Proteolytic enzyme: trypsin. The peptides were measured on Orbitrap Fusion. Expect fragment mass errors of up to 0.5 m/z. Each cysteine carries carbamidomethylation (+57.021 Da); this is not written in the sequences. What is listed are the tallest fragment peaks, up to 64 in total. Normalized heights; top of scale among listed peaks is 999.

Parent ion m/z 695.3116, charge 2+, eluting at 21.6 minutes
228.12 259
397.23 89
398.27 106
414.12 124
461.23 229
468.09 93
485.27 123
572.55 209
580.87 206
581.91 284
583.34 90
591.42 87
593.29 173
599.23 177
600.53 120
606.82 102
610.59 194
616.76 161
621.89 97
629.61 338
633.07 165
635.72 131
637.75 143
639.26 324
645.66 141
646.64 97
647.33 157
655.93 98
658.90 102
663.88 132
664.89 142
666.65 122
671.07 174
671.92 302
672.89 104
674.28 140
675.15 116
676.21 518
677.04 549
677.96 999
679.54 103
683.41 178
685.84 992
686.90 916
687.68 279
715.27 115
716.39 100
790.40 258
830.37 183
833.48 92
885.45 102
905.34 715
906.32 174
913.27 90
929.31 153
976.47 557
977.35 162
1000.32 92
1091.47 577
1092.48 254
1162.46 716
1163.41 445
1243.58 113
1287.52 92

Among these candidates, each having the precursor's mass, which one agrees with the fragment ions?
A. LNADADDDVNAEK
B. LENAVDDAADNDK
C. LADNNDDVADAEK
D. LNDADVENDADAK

Choice A (LNADADDDVNAEK). Compare the matched b and y ions: 17 for A, 3 for B, 4 for C and 8 for D.

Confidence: firm, 99%
Fragment annotation:
* 461.23 = y4
* 790.40 = y7
* 905.34 = y8
* 976.47 = y9
* 1091.47 = y10
* 1162.46 = y11
* 581.91 = y11^2+
* 639.26 = y12^2+
* 228.12 = b2
* 414.12 = b4
* 485.27 = b5
* 715.27 = b7
* 830.37 = b8
* 929.31 = b9
* 1243.58 = b12
* 397.23 = b4-NH3
* 685.84 = precursor-H2O^2+
* 906.32 = y8 iso1
* 977.35 = y9 iso1
* 1092.48 = y10 iso1
* 1163.41 = y11 iso1